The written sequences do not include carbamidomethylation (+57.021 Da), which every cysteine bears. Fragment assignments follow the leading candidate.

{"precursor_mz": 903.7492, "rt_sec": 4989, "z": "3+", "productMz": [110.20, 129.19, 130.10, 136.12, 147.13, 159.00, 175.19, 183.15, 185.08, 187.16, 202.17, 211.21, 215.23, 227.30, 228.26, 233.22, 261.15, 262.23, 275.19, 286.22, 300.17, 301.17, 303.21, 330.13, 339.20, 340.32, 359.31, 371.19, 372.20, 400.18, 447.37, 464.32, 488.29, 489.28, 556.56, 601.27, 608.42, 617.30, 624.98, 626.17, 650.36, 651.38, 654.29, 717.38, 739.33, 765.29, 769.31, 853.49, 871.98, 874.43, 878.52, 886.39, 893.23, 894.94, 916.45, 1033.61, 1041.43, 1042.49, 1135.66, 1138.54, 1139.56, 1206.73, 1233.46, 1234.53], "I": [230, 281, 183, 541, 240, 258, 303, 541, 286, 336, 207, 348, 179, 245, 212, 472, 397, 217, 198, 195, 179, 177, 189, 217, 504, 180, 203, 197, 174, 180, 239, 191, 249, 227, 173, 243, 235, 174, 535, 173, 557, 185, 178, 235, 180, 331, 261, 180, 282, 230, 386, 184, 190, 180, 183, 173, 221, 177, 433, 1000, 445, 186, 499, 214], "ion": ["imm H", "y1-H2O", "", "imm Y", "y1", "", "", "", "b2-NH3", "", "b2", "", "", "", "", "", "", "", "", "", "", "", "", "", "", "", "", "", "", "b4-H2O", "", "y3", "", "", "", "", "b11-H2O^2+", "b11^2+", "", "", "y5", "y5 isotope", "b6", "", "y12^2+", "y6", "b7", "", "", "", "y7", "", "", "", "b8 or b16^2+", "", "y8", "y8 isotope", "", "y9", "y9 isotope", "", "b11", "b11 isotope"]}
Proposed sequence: NSDTVHDFTTDPIQPYIDGEW[Dioxidation]VK, 85%
Elemental formula: C120H173N29O43; Monoisotopic mass: 2708.2242 Da; Precursor error: +0.6 ppm; Share of listed intensity explained: 42%; Backbone bonds with an ion: 11 of 22; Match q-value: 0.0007; Neutral mass: 2708.226 Da; Stretches of unproven order: N1-S2, D3-H6, F8-D11, P12-Q14, G19-E20, W21-V22

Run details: The sample derives from Salmonella phage SPN3US. Sample details: material: cells; medium: M9CA medium with glucose. Protein digestion was performed with trypsin. Mass spectrometer: Orbitrap Fusion Lumos. Low-resolution MS/MS; allow 0.5 m/z on fragment masses.